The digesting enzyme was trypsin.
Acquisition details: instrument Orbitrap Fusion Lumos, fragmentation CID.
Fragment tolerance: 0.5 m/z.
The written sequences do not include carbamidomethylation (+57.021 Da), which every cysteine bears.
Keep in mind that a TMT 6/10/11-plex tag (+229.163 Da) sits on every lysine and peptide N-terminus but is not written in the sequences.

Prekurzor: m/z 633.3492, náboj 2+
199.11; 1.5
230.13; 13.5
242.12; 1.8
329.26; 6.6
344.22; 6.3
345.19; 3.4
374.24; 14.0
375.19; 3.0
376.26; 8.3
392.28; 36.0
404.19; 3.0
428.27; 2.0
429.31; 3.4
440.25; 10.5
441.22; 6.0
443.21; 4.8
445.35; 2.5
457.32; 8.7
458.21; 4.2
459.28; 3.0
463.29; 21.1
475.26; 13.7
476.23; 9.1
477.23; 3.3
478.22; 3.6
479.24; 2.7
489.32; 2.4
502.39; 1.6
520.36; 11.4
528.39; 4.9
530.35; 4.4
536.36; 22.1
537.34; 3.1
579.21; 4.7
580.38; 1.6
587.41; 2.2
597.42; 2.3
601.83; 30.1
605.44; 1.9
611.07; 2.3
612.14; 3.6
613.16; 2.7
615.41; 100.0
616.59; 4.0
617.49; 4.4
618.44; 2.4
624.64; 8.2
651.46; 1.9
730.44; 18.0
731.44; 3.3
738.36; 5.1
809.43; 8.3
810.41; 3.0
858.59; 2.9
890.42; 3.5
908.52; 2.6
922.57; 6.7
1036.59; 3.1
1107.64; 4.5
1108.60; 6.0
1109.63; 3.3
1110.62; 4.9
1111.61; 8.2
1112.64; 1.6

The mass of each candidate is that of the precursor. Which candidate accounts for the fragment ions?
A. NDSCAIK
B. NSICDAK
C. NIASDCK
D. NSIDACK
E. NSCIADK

C, sequence NIASDCK.

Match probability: 99%
Fragment annotation: 376.26 y(1) +K; 536.36 y(2) +C; 651.46 y(3) +D; 738.36 y(4) +S; 809.43 y(5) +A; 922.57 y(6) +I; 344.22 b(1) +N; 457.32 b(2) +I; 528.39 b(3) +A; 615.41 b(4) +S; 730.44 b(5) +D; 890.42 b(6) +C; 440.25 b(2)-NH3; 597.42 b(4)-H2O; 429.31 a(2); 587.41 a(4); 624.64 precursor-H2O²⁺; 537.34 y(2) M+1; 616.59 b(4) M+1; 731.44 b(5) M+1; 810.41 y(5) M+1